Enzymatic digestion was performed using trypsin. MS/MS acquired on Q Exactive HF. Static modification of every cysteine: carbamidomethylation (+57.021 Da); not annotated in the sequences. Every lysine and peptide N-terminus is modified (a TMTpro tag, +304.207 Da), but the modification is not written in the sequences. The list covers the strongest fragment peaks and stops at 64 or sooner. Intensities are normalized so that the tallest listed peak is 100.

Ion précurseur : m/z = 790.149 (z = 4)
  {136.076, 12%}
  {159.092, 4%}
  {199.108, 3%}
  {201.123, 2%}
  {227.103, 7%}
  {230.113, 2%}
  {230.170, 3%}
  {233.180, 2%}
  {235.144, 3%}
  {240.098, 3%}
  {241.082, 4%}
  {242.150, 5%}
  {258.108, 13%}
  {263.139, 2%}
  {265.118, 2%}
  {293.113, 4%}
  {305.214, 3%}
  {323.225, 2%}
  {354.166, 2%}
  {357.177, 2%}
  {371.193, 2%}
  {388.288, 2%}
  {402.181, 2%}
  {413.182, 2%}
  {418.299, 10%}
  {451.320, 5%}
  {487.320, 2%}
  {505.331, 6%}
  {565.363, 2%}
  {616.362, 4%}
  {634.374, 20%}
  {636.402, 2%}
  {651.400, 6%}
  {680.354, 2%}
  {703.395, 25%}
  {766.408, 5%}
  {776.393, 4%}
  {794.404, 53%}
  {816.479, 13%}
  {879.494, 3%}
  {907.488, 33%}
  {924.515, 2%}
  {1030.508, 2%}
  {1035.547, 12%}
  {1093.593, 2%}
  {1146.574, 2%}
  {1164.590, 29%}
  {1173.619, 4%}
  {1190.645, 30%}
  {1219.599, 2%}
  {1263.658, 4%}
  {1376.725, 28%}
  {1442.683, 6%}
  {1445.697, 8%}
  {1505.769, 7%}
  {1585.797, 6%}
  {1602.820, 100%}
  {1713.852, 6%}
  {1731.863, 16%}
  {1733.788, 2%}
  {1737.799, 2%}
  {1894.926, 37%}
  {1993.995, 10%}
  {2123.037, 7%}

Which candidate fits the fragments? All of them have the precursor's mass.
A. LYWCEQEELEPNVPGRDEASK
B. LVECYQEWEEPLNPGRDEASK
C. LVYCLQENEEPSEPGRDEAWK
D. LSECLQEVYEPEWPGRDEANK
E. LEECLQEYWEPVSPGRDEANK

Option D: LSECLQEVYEPEWPGRDEANK.

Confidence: very strong, 99%
Labelled peaks: Y immonium = 136.076 | W immonium = 159.092 | int EP-CO = 199.108 | int EP = 227.103 | int QE-CO = 230.113 | int VY-CO = 235.144 | int QE-H2O = 240.098 | int LQ = 242.150 | int QE = 258.108 | int VY = 263.139 | int YE-CO = 265.118 | int YE = 293.113 | whole tag = 305.214 | int QEV = 357.177 | int LQE = 371.193 | int CLQ = 402.181 | int PEW = 413.182 | b1+ = 418.299 | y1+ = 451.320 | b2-H2O+ = 487.320 | b2+ = 505.331 | y2+ = 565.363 | b3-H2O+ = 616.362 | b3+ = 634.374 | y3+ = 636.402 | y9-NH3++ = 680.354 | a4+ = 766.408 | b4-H2O+ = 776.393 | b4+ = 794.404 | a5+ = 879.494 | b5+ = 907.488 | b6+ = 1035.547 | y7+ = 1093.593 | b7-H2O+ = 1146.574 | b7+ = 1164.590 | y8-NH3+ = 1173.619 | y8+ = 1190.645 | b8+ = 1263.658 | y9+ = 1376.725 | y10+ = 1505.769 | y11-NH3+ = 1585.797 | y11+ = 1602.820 | y12-H2O+ = 1713.852 | y12+ = 1731.863 | y13+ = 1894.926 | y14+ = 1993.995 | y15+ = 2123.037